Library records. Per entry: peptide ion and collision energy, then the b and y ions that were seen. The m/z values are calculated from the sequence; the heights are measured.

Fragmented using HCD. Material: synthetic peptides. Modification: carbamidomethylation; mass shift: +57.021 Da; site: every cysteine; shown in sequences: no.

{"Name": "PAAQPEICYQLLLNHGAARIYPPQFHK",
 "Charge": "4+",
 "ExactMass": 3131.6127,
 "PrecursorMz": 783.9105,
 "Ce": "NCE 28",
 "msms": [[147.113, 186, "y1"], [169.097, 568, "b2"], [240.134, 546, "b3"], [284.172, 203, "y2"], [368.193, 999, "b4"], [431.240, 120, "y3"], [507.941, 55, "y13³⁺"], [594.288, 185, "b6"], [621.344, 65, "y16³⁺"], [656.352, 70, "y5"], [692.878, 230, "y12²⁺"], [707.372, 341, "b7"], [753.404, 422, "y6"], [761.407, 261, "y13²⁺"], [809.423, 156, "y20³⁺"], [818.429, 420, "y14²⁺"], [847.118, 78, "y21³⁺"], [867.403, 266, "b8"], [874.971, 500, "y15²⁺"], [901.467, 66, "b24³⁺"], [903.454, 61, "b16²⁺"], [916.468, 165, "y7"], [922.483, 832, "y23³⁺"], [931.513, 559, "y16²⁺"], [950.490, 59, "b25³⁺"], [988.055, 412, "y17²⁺"], [1030.466, 98, "b9"], [1052.084, 206, "y18²⁺"], [1133.616, 226, "y19²⁺"], [1158.525, 173, "b10"], [1213.631, 224, "y20²⁺"], [1270.173, 79, "y21²⁺"], [1334.694, 76, "y22²⁺"], [1383.221, 79, "y23²⁺"], [1384.693, 119, "b12"]]}

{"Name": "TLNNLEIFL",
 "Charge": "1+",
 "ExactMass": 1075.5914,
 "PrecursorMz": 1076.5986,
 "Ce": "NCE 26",
 "msms": [[215.139, 44, "b2"], [279.170, 61, "y2"], [329.182, 94, "b3"], [392.254, 21, "y3"], [443.225, 305, "b4"], [556.309, 762, "b5"], [634.381, 29, "y5"], [685.352, 999, "b6"], [748.424, 13, "y6"], [798.436, 645, "b7"], [862.467, 29, "y7"], [945.504, 263, "b8"]]}

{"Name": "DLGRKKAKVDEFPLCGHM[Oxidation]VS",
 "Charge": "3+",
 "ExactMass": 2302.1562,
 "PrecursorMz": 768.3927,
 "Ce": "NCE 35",
 "msms": [[106.050, 40, "y1"], [205.118, 26, "y2"], [229.118, 113, "b2"], [286.140, 25, "b3"], [349.719, 25, "b6²⁺"], [352.154, 113, "y3"], [385.238, 24, "b7²⁺"], [442.241, 107, "b4"], [449.285, 518, "b8²⁺"], [458.704, 104, "y8²⁺"], [489.213, 87, "y4"], [498.819, 530, "b9²⁺"], [546.234, 68, "y5"], [556.333, 402, "b10²⁺"], [570.336, 109, "b5"], [620.854, 355, "b11²⁺"], [694.388, 999, "b12²⁺"], [698.431, 140, "b6"], [706.265, 133, "y6"], [742.915, 96, "b13²⁺"], [799.457, 154, "b14²⁺"], [819.349, 66, "y7"], [879.472, 97, "b15²⁺"], [897.563, 106, "b8"], [907.983, 265, "b16²⁺"], [916.402, 323, "y8"], [976.512, 100, "b17²⁺"], [996.631, 31, "b9"], [1063.470, 59, "y9"], [1111.658, 50, "b10"], [1240.701, 29, "b11"]]}

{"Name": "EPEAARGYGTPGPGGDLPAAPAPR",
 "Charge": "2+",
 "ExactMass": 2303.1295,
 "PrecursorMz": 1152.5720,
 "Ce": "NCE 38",
 "msms": [[175.119, 67, "y1"], [227.103, 35, "b2"], [272.172, 130, "y2"], [343.209, 17, "y3"], [356.145, 21, "b3"], [427.182, 25, "b4"], [440.262, 221, "y4"], [498.219, 33, "b5"], [511.299, 92, "y5"], [582.336, 18, "y6"], [636.838, 48, "y14²⁺"], [654.321, 60, "b6"], [679.389, 262, "y7"], [792.473, 999, "y8"], [874.405, 21, "b8"], [907.500, 25, "y9"], [931.427, 17, "b9"], [939.484, 18, "y20²⁺"], [964.521, 17, "y10"], [975.003, 111, "y21²⁺"], [1032.474, 94, "b10"], [1039.524, 19, "y22²⁺"], [1088.051, 307, "y23²⁺"], [1118.595, 65, "y12"], [1175.617, 48, "y13"], [1186.549, 33, "b12"], [1272.670, 314, "y14"], [1397.644, 30, "b15"], [1430.739, 58, "y16"], [1512.671, 272, "b16"], [1593.802, 18, "y17"], [1625.755, 25, "b17"], [1650.823, 79, "y18"]]}

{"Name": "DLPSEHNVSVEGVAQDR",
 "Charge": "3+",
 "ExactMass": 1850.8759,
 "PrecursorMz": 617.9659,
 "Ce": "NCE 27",
 "msms": [[175.119, 66, "y1"], [229.118, 218, "b2"], [245.124, 25, "y4²⁺"], [290.146, 52, "y2"], [294.659, 18, "y5²⁺"], [323.169, 17, "y6²⁺"], [326.171, 7, "b3"], [387.691, 40, "y7²⁺"], [418.204, 157, "y3"], [437.225, 15, "y8²⁺"], [446.712, 14, "b8²⁺"], [480.741, 5, "y9²⁺"], [489.242, 531, "y4"], [490.228, 305, "b9²⁺"], [539.762, 17, "b10²⁺"], [588.310, 122, "y5"], [604.283, 31, "b11²⁺"], [632.794, 48, "b12²⁺"], [645.331, 706, "y6"], [655.826, 59, "y12²⁺"], [679.305, 8, "b6"], [682.328, 11, "b13²⁺"], [720.347, 22, "y13²⁺"], [763.863, 62, "y14²⁺"], [774.374, 482, "y7"], [793.348, 31, "b7"], [812.390, 999, "y15²⁺"], [873.442, 126, "y8"], [892.416, 83, "b8"], [960.474, 155, "y9"], [979.448, 163, "b9"], [1059.543, 24, "y10"], [1078.516, 38, "b10"], [1173.586, 25, "y11"], [1207.559, 22, "b11"], [1264.580, 47, "b12"]]}